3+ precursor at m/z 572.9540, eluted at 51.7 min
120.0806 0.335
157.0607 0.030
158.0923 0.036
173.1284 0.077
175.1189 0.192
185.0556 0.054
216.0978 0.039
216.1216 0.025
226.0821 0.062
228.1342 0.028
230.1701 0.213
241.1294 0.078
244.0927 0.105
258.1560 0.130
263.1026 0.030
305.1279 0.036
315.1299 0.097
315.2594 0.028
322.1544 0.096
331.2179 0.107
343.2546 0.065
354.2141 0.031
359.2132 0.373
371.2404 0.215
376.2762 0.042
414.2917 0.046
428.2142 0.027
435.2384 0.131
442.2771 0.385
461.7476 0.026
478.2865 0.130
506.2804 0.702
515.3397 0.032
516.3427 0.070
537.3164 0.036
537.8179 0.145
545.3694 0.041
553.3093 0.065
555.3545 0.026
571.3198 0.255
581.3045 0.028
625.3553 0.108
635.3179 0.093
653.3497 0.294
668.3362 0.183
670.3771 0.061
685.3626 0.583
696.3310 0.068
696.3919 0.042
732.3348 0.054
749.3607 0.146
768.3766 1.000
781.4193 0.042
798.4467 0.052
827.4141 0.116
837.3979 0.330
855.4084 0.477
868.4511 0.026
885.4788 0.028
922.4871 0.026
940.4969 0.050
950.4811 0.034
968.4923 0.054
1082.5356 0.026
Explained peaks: 120.0806 imm(F); 158.0923 y1-NH3+; 175.1189 y1+; 216.0978 internal-NE-CO; 226.0821 internal-NE-H2O; 228.1342 internal-LN; 230.1701 tag ion; 244.0927 internal-NE; 258.1560 y2-CH4SO+; 263.1026 internal-FD; 305.1279 y2-NH3+; 315.1299 internal-NEA; 322.1544 y2+; 331.2179 a1+; 359.2132 b1+; 371.2404 y3-CH4SO+; 428.2142 internal-LNEA; 435.2384 y3+; 442.2771 y4-CH4SO+; 478.2865 a2+; 506.2804 b2+; 571.3198 y5-CH4SO+; 625.3553 a3+; 635.3179 y5+; 653.3497 b3+; 685.3626 y6-CH4SO+; 732.3348 y6-NH3+; 749.3607 y6+; 768.3766 b4+; 798.4467 y7-CH4SO+; 827.4141 a5+; 837.3979 b5-H2O+; 855.4084 b5+; 885.4788 y8-CH4SO+; 940.4969 a6+; 950.4811 b6-H2O+; 968.4923 b6+; 1082.5356 b7+
Proposed peptides:
1) (tmt)-EFFDSLNEAIM(ox)R 0.99
Modifications: a TMT 6/10/11-plex tag on the N-terminus and oxidation on M11
Chemical formula: C73[13C]4H118N17[15N]O24S
Mass error: +0.6 ppm
Protein: Excitatory amino acid transporter 1 (Slc1a3, P24942)
Protein positions: 269-280
Neutral mass: 1715.840 Da
Order not fixed by the main ion series: E8-A9

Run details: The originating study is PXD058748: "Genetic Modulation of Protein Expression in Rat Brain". The sample comes from Rattus norvegicus. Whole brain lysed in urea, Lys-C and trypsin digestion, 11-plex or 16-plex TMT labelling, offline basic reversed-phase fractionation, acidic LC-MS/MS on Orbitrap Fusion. Experimental condition: material: whole brain. The sample was digested using trypsin. MS instrument: Orbitrap Fusion | fragmentation: HCD.